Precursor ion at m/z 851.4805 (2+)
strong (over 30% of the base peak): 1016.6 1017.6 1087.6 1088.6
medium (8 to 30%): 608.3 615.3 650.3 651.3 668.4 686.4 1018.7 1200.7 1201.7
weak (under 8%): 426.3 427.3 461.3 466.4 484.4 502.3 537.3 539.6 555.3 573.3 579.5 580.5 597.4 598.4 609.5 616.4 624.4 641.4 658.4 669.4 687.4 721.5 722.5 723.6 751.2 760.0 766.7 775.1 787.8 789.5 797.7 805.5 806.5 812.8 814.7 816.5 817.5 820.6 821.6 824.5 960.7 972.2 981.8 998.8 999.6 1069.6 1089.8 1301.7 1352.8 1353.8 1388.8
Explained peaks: 461.3 = y4; 608.3 = y5; 721.5 = y6; 820.6 = y7; 1016.6 = y9; 1087.6 = y10; 1200.7 = y11; 1301.7 = y12; 1388.8 = y13; 502.3 = b5; 615.3 = b6; 686.4 = b7; 999.6 = y9-NH3; 1069.6 = y10-H2O; 484.4 = b5-H2O; 597.4 = b6-H2O; 668.4 = b7-H2O; 658.4 = a7; 609.5 = y5 M+1; 616.4 = b6 M+1; 687.4 = b7 M+1; 722.5 = y6 M+1; 1017.6 = y9 M+1; 1088.6 = y10 M+1; 1201.7 = y11 M+1
Call: ALESTLAPVVIFATNR (firm, 99%)
Mods: none; Calculated monoisotopic mass: 1700.9461 Da; Bonds covered: 9 of 15; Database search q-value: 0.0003; Protein match: RuvB-like helicase (TCDM_02843, V5BQJ1); Location: 321-336; Taxon: Trypanosoma cruzi; Neutral mass: 1700.946 Da

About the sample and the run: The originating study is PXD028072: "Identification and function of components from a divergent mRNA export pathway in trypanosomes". The sample was taken from Trypanosoma cruzi Dm28c. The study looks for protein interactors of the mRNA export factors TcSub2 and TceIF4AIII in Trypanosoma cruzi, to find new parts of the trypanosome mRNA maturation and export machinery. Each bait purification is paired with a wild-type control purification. Conditions of this sample: strain: Dm28c; genotype: wild type. Protease: trypsin. The measurements were made on LTQ Orbitrap XL ETD. Fragment m/z values are accurate only to about 0.5.